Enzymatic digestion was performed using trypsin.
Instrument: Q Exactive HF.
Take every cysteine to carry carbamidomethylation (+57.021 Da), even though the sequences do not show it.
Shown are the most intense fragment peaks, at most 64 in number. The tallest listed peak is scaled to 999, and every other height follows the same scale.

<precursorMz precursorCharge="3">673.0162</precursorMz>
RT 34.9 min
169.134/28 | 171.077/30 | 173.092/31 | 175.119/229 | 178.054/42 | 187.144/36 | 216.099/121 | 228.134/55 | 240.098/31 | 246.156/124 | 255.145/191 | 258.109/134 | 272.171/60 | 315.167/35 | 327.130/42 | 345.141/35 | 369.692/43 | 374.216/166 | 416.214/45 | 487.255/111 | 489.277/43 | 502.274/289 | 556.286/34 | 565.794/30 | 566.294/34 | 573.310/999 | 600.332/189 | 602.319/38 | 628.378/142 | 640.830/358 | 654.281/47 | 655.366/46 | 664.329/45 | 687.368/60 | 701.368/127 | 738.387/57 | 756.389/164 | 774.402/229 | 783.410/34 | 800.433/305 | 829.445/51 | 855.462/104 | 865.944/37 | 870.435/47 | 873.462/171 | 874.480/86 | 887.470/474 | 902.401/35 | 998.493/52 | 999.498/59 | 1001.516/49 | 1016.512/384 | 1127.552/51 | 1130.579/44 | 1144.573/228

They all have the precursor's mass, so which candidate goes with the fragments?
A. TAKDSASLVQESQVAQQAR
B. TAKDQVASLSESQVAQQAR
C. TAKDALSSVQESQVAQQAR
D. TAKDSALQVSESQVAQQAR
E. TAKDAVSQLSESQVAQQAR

C (TAKDALSSVQESQVAQQAR).

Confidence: 0.99
Fragment ions:
573.31,y5
887.47,y8
1016.51,y9
800.43,y7
502.27,y4
774.40,b8
175.12,y1
1144.57,y10
600.33,b6
873.46,b9
374.22,y3
756.39,b8-H2O
258.11,int. QE
246.16,y2
216.10,int. SQ
487.26,b5
855.46,b9-H2O
687.37,b7
999.50,y9-NH3
228.13,int. VQ
998.49,y9-H2O
1127.55,y10-NH3
1001.52,b10
870.44,y8-NH3
664.33,b13-H2O 2+
416.21,b4
1130.58,b11
327.13,int. QES-H2O
315.17,int. AKD
345.14,int. QES
783.41,y7-NH3
566.29,b11 2+ isotope
556.29,y5-NH3
240.10,int. QE-H2O
173.09,b2
565.79,b11 2+